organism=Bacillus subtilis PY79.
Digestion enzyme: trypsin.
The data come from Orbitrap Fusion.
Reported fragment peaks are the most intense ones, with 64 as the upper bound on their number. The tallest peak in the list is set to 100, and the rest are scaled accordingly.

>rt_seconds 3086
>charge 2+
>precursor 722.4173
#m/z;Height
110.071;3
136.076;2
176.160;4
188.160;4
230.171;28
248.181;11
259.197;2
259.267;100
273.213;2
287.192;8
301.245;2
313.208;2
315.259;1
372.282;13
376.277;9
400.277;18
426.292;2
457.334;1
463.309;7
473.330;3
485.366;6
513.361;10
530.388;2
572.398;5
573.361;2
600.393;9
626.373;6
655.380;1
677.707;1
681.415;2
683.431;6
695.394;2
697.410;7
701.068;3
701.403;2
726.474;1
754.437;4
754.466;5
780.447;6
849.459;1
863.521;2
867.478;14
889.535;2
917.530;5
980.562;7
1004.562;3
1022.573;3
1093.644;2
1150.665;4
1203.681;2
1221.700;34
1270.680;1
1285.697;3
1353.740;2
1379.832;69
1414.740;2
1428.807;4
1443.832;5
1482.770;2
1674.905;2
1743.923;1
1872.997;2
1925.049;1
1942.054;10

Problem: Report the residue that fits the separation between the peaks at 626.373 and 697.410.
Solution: The separation is 71.037, consistent with alanine (A) at residue mass 71.037.

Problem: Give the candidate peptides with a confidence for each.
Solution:
- [TMT6plex]-GLISM[Oxidation]AYSK[TMT6plex] (confident, 99%)

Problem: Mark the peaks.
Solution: 136.076 (imm. Y) | 230.171 (whole tag) | 259.197 (a1) | 287.192 (b1) | 372.282 (a2) | 376.277 (y1) | 400.277 (b2) | 463.309 (y2) | 485.366 (a3) | 513.361 (b3) | 572.398 (a4) | 600.393 (b4) | 626.373 (y3) | 683.431 (b5-CH4SO) | 697.410 (y4) | 754.466 (b6-CH4SO) | 780.447 (y5-CH4SO) | 867.478 (y6-CH4SO) | 917.530 (b7-CH4SO) | 980.562 (y7-CH4SO) | 1004.562 (b8-CH4SO) | 1093.644 (y8-CH4SO) | 1443.832 (precursor)

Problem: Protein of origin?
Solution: Uncharacterized protein YqeW (yqeW, P54463), residues 24 to 32.

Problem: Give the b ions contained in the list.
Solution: b1, b2, b3 and b4.

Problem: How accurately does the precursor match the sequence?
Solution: The calculated value is m/z 722.4177, and the resulting error is -0.6 ppm.